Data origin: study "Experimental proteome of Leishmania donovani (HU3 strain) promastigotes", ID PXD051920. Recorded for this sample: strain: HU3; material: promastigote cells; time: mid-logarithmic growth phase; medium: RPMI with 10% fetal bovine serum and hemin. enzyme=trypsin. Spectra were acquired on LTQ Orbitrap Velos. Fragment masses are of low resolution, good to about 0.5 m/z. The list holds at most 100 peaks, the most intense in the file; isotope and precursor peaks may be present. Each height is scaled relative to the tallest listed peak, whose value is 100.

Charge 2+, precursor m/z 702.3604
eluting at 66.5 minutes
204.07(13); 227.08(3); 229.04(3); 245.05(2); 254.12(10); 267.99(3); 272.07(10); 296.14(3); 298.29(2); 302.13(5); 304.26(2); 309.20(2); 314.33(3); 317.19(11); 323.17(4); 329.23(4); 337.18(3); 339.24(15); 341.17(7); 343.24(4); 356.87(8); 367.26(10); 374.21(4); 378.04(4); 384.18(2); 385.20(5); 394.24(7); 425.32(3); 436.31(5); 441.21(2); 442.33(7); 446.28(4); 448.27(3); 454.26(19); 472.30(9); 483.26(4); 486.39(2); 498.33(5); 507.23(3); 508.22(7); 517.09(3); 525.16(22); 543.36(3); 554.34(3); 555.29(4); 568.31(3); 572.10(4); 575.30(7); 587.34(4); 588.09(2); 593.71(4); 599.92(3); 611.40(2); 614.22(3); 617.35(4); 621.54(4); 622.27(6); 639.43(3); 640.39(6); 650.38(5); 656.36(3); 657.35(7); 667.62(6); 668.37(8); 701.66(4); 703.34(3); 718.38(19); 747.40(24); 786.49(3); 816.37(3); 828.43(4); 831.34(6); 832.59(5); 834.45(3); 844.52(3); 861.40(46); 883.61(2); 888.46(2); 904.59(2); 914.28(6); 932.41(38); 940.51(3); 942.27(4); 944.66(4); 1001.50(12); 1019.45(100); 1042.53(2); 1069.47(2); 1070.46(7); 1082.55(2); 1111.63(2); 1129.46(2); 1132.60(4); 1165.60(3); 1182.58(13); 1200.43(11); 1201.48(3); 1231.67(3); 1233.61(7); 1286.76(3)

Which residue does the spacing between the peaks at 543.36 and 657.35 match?
Observed difference: 113.99. Matching residue: asparagine (N). Residue mass: 114.04.

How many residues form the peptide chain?
14 residues long.

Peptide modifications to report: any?
No, there is none to report.

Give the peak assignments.
* 204.07 = y(2)
* 254.12 = b(3)-H2O
* 272.07 = b(3)
* 317.19 = y(3)
* 367.26 = b(4)-H2O
* 385.20 = b(4)
* 446.28 = y(4)
* 454.26 = b(5)-H2O
* 472.30 = b(5)
* 525.16 = b(6)-H2O
* 543.36 = b(6)
* 575.30 = y(5)
* 639.43 = b(7)-H2O
* 640.39 = b(7)-NH3
* 657.35 = b(7)
* 747.40 = y(7)
* 861.40 = y(8)
* 932.41 = y(9)
* 940.51 = b(10)-H2O
* 1001.50 = y(10)-H2O
* 1019.45 = y(10)
* 1069.47 = b(11)-H2O
* 1070.46 = b(11)-NH3
* 1132.60 = y(11)
* 1182.58 = b(12)-H2O
* 1200.43 = b(12)
* 1201.48 = b(12) M+1
* 1233.61 = y(12)

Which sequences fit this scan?
VATISANGDEEIGK (confidence 0.99)

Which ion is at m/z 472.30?
Ion: b(5). m/z: 472.30. Corresponds to the first 5 residues (VATIS), charge 1+.

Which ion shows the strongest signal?
That's y(10) at m/z 1019.45, in other words the last 10 residues (SANGDEEIGK), charge 1+.

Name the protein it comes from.
Chaperonin HSP60, mitochondrial (O97130), residues 154 to 167 (other genes whose proteins hold it: 3).

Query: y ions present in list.
y2, y3, y4, y5, y7, y8, y9, y10, y11 and y12.